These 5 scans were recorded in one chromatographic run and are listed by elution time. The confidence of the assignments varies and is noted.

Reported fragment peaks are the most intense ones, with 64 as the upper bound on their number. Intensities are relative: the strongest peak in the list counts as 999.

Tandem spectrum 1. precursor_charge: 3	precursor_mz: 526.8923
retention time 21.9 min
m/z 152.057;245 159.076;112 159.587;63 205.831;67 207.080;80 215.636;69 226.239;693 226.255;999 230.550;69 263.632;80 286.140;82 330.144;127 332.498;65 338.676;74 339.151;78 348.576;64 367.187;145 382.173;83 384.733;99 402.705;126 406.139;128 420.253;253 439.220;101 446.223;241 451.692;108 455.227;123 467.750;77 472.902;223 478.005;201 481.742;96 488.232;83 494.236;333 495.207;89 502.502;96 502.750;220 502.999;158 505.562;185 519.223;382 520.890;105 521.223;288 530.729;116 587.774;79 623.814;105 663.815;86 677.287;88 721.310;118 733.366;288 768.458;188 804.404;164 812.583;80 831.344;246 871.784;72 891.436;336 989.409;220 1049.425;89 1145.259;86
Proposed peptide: M[+15.9949]SGNLASAGSNS[+79.9663]MKK
Match confidence: 60%
Alternative assignments: M[+15.9949]SGNLASAGS[+79.9663]NSMKK (confidence 40%)
Species: Arabidopsis thaliana
Interpreted peaks, assuming the first:
m/z 152.057;245[unknown] 159.076;112[AS internal] 159.587;63[unknown] 205.831;67[unknown] 207.080;80[a2+] 215.636;69[unknown] 226.239;693[unknown] 226.255;999[unknown] 230.550;69[unknown] 263.632;80[unknown] 286.140;82[unknown] 330.144;127[unknown] 332.498;65[unknown] 338.676;74[y6-H3PO4++] 339.151;78[unknown] 348.576;64[unknown] 367.187;145[y7-H3PO4++] 382.173;83[unknown] 384.733;99[unknown] 402.705;126[y8-H3PO4++] 406.139;128[b4+] 420.253;253[unknown] 439.220;101[unknown] 446.223;241[y9-H3PO4++] 451.692;108[y8++] 455.227;123[b5-CH4SO+] 467.750;77[unknown] 472.902;223[unknown] 478.005;201[unknown] 481.742;96[y10-H3PO4++] 488.232;83[unknown] 494.236;333[parent-H3PO4+++] 495.207;89[y9++] 502.502;96[unknown] 502.750;220[unknown] 502.999;158[unknown] 505.562;185[parent-CH4SO+++] 519.223;382[b5+] 520.890;105[parent-H2O+++] 521.223;288[parent-NH3+++] 530.729;116[y10++] 587.774;79[unknown] 623.814;105[y13-H3PO4++] 663.815;86[unknown] 677.287;88[b7+] 721.310;118[unknown] 733.366;288[y7-H3PO4+] 768.458;188[unknown] 804.404;164[y8-H3PO4+] 812.583;80[unknown] 831.344;246[y7+] 871.784;72[unknown] 891.436;336[y9-H3PO4+] 989.409;220[y9+] 1049.425;89[unknown] 1145.259;86[unknown]

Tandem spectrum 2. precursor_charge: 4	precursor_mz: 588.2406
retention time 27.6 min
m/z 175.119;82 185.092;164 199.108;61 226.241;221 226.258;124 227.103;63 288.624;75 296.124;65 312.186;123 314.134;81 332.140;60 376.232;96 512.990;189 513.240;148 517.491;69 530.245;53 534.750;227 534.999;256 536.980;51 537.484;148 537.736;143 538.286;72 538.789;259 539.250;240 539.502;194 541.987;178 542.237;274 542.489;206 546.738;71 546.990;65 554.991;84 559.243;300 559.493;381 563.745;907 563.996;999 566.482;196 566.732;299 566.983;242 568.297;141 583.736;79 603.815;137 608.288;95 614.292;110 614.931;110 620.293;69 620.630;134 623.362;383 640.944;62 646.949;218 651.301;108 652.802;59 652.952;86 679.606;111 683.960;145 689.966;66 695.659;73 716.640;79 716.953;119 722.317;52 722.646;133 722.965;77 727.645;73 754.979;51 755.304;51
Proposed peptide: SPEPHDS[+79.9663]SEADS[+79.9663]AEKPTHIR
Match confidence: 55%
Alternative assignments: SPEPHDSS[+79.9663]EADS[+79.9663]AEKPTHIR (confidence 30%); none of these (confidence 15%)
Interpreted peaks, assuming the first:
m/z 175.119;82[y1+] 185.092;164[b2+] 199.108;61[unknown] 226.241;221[unknown] 226.258;124[unknown] 227.103;63[unknown] 288.624;75[unknown] 296.124;65[b3-H2O+] 312.186;123[y5++] 314.134;81[b3+] 332.140;60[b6++] 376.232;96[y6++] 512.990;189[unknown] 513.240;148[unknown] 517.491;69[unknown] 530.245;53[unknown] 534.750;227[unknown] 534.999;256[unknown] 536.980;51[unknown] 537.484;148[unknown] 537.736;143[unknown] 538.286;72[unknown] 538.789;259[unknown] 539.250;240[unknown] 539.502;194[unknown] 541.987;178[unknown] 542.237;274[unknown] 542.489;206[unknown] 546.738;71[unknown] 546.990;65[unknown] 554.991;84[unknown] 559.243;300[unknown] 559.493;381[unknown] 563.745;907[parent-H3PO4++++] 563.996;999[parent-H3PO4++++ iso1] 566.482;196[y19++++] 566.732;299[y19++++ iso1] 566.983;242[y19++++ iso2] 568.297;141[y10-H3PO4++] 583.736;79[parent-H2O++++] 603.815;137[y11-H3PO4++] 608.288;95[unknown] 614.292;110[unknown] 614.931;110[unknown] 620.293;69[unknown] 620.630;134[unknown] 623.362;383[y5+] 640.944;62[unknown] 646.949;218[unknown] 651.301;108[unknown] 652.802;59[y11++] 652.952;86[unknown] 679.606;111[y17+++] 683.960;145[unknown] 689.966;66[unknown] 695.659;73[unknown] 716.640;79[unknown] 716.953;119[unknown] 722.317;52[unknown] 722.646;133[unknown] 722.965;77[unknown] 727.645;73[unknown] 754.979;51[y19+++] 755.304;51[unknown]

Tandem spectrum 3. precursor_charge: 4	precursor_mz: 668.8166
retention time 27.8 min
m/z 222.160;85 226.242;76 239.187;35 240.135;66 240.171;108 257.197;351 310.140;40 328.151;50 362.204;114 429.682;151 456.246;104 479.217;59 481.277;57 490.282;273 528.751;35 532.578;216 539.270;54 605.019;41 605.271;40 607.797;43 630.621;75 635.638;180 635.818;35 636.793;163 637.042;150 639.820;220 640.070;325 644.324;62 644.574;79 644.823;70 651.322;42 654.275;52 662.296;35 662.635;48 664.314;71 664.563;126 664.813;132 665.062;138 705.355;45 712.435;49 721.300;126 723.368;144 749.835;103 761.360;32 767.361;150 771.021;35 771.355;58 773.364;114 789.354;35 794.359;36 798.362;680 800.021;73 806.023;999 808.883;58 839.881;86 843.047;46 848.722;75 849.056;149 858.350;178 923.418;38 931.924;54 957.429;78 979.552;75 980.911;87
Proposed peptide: KKPTEKPST[+79.9663]PPSEEVVHDEDSQK
Match confidence: 85%
Alternative assignments: KKPTEKPS[+79.9663]TPPSEEVVHDEDSQK (confidence 10%)
Mass error: -0.2 ppm | Bonds covered: 10 of 22 | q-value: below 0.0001 | Order not fixed by the main ion series: P3-K6, P7-T9, P11-E14, D18-D20, S21-K23
Interpreted peaks, assuming the first:
m/z 222.160;85[unknown] 226.242;76[unknown] 239.187;35[b2-H2O+] 240.135;66[unknown] 240.171;108[b2-NH3+] 257.197;351[b2+] 310.140;40[PTE-H2O internal] 328.151;50[PTE internal] 362.204;114[y3+] 429.682;151[y7++] 456.246;104[KPTE internal] 479.217;59[y8++] 481.277;57[unknown] 490.282;273[b9-H3PO4++] 528.751;35[y9++] 532.578;216[y14+++] 539.270;54[b9++] 605.019;41[unknown] 605.271;40[unknown] 607.797;43[unknown] 630.621;75[unknown] 635.638;180[unknown] 635.818;35[unknown] 636.793;163[y22++++] 637.042;150[y22++++ iso1] 639.820;220[unknown] 640.070;325[unknown] 644.324;62[parent-H3PO4++++] 644.574;79[parent-H3PO4++++ iso1] 644.823;70[parent-H3PO4++++ iso2] 651.322;42[b17+++] 654.275;52[y17+++] 662.296;35[unknown] 662.635;48[unknown] 664.314;71[parent-H2O++++] 664.563;126[parent-NH3++++] 664.813;132[parent-NH3++++ iso1] 665.062;138[parent-NH3++++ iso2] 705.355;45[unknown] 712.435;49[b6+] 721.300;126[y6+] 723.368;144[unknown] 749.835;103[y13++] 761.360;32[unknown] 767.361;150[unknown] 771.021;35[b20+++] 771.355;58[b20+++ iso1] 773.364;114[unknown] 789.354;35[y14-H2O++] 794.359;36[unknown] 798.362;680[y14++] 800.021;73[unknown] 806.023;999[y21+++] 808.883;58[b14++] 839.881;86[y15-H3PO4++] 843.047;46[unknown] 848.722;75[y22+++] 849.056;149[y22+++ iso1] 858.350;178[unknown] 923.418;38[unknown] 931.924;54[y17-H3PO4++] 957.429;78[y8+] 979.552;75[b9-H3PO4+] 980.911;87[y17++]

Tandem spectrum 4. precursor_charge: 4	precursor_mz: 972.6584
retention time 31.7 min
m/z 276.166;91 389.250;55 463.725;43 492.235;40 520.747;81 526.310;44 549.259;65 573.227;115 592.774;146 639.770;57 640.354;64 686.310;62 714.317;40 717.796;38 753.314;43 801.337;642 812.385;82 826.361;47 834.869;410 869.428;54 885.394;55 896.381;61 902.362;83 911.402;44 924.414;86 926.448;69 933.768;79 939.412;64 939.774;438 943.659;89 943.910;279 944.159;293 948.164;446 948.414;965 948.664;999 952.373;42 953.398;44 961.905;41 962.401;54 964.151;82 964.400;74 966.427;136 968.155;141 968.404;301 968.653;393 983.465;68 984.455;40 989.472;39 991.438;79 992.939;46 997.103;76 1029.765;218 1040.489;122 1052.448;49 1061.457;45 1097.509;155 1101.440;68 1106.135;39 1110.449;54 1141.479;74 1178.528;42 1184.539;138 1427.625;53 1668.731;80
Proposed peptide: DRDADIDPNEHS[+79.9663]SAGKDQSTPGSGGESGGGGGGDNHITR
Match confidence: 50%
Alternative assignments: DRDADIDPNEHSS[+79.9663]AGKDQSTPGSGGESGGGGGGDNHITR (confidence 45%)
Interpreted peaks, assuming the first:
m/z 276.166;91[y2+] 389.250;55[y3+] 463.725;43[y9++] 492.235;40[y10++] 520.747;81[y11++] 526.310;44[y4+] 549.259;65[y12++] 573.227;115[b5+] 592.774;146[y13++] 639.770;57[b11++] 640.354;64[y5+] 686.310;62[b6+] 714.317;40[y16++] 717.796;38[b13-H3PO4++] 753.314;43[b14-H3PO4++] 801.337;642[b7+] 812.385;82[unknown] 826.361;47[y19-NH3++] 834.869;410[y19++] 869.428;54[y8+] 885.394;55[y20++] 896.381;61[unknown] 902.362;83[unknown] 911.402;44[unknown] 924.414;86[unknown] 926.448;69[y9+] 933.768;79[unknown] 939.412;64[unknown] 939.774;438[unknown] 943.659;89[unknown] 943.910;279[unknown] 944.159;293[unknown] 948.164;446[parent-H3PO4++++] 948.414;965[parent-H3PO4++++ iso1] 948.664;999[parent-H3PO4++++ iso2] 952.373;42[b17++] 953.398;44[unknown] 961.905;41[unknown] 962.401;54[unknown] 964.151;82[unknown] 964.400;74[unknown] 966.427;136[unknown] 968.155;141[parent-H2O++++] 968.404;301[parent-NH3++++] 968.653;393[parent-NH3++++ iso1] 983.465;68[y10+] 984.455;40[unknown] 989.472;39[unknown] 991.438;79[unknown] 992.939;46[y22++] 997.103;76[unknown] 1029.765;218[y32+++] 1040.489;122[y11+] 1052.448;49[unknown] 1061.457;45[b20-H3PO4++] 1097.509;155[y12+] 1101.440;68[b20-H2O++] 1106.135;39[unknown] 1110.449;54[b20++] 1141.479;74[b10+] 1178.528;42[y26++] 1184.539;138[y13+] 1427.625;53[y16+] 1668.731;80[y19+]

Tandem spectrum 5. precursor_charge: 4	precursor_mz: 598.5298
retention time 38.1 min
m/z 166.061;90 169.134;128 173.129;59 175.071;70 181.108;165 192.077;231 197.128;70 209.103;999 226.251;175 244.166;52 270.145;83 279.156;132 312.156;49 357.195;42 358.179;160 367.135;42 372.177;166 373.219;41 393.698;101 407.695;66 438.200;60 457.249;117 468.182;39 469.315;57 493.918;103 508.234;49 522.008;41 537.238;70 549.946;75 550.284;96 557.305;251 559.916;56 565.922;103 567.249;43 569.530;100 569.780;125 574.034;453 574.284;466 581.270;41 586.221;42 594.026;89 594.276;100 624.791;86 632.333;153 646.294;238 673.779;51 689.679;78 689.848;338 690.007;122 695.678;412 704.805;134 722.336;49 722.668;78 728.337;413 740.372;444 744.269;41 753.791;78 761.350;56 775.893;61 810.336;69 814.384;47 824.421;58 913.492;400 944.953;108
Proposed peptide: AHPVDGS[+79.9663]PATDGGHVPMKPSPTR
Match confidence: 90%
Mass error: +2.6 ppm | Bonds covered: 9 of 22 | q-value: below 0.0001 | Order not fixed by the main ion series: A1-H2, P3-S7, G12-V15, P16-K18, P19-S20, P21-R23
Interpreted peaks:
m/z 166.061;90[unknown] 169.134;128[PV-CO internal] 173.129;59[unknown] 175.071;70[unknown] 181.108;165[a2+] 192.077;231[unknown] 197.128;70[PV internal] 209.103;999[b2+] 226.251;175[unknown] 244.166;52[unknown] 270.145;83[PAT internal] 279.156;132[y5++] 312.156;49[PVD internal] 357.195;42[PMK internal] 358.179;160[unknown] 367.135;42[DGGH internal] 372.177;166[b8-H3PO4++] 373.219;41[y3+] 393.698;101[unknown] 407.695;66[b9-H3PO4++] 438.200;60[unknown] 457.249;117[y8++] 468.182;39[unknown] 469.315;57[unknown] 493.918;103[y14+++] 508.234;49[unknown] 522.008;41[unknown] 537.238;70[unknown] 549.946;75[y16+++] 550.284;96[y16+++ iso1] 557.305;251[y5+] 559.916;56[unknown] 565.922;103[unknown] 567.249;43[unknown] 569.530;100[unknown] 569.780;125[unknown] 574.034;453[parent-H3PO4++++] 574.284;466[parent-H3PO4++++ iso1] 581.270;41[unknown] 586.221;42[unknown] 594.026;89[parent-H2O++++] 594.276;100[parent-NH3++++] 624.791;86[unknown] 632.333;153[y12++] 646.294;238[b7-H3PO4+] 673.779;51[unknown] 689.679;78[unknown] 689.848;338[y13++] 690.007;122[unknown] 695.678;412[unknown] 704.805;134[unknown] 722.336;49[unknown] 722.668;78[unknown] 728.337;413[y21+++] 740.372;444[y14++] 744.269;41[b7+] 753.791;78[unknown] 761.350;56[unknown] 775.893;61[y15++] 810.336;69[unknown] 814.384;47[b9-H3PO4+] 824.421;58[y16++] 913.492;400[y8+] 944.953;108[y19-H3PO4++]

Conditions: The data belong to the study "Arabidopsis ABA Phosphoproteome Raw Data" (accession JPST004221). This sample is of Arabidopsis thaliana origin. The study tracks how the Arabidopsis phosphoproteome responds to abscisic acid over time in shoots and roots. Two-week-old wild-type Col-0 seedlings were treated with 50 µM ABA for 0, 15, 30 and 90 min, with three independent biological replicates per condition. The sample: strain: Col-0; genotype: wild type; material: root; treatment: abscisic acid (ABA); dose: 50 µM; time: 0 min; extract: phosphopeptide enrichment (HAMMOC). Digest: trypsin. For these measurements the instrument was Q Exactive and fragmentation was done by HCD.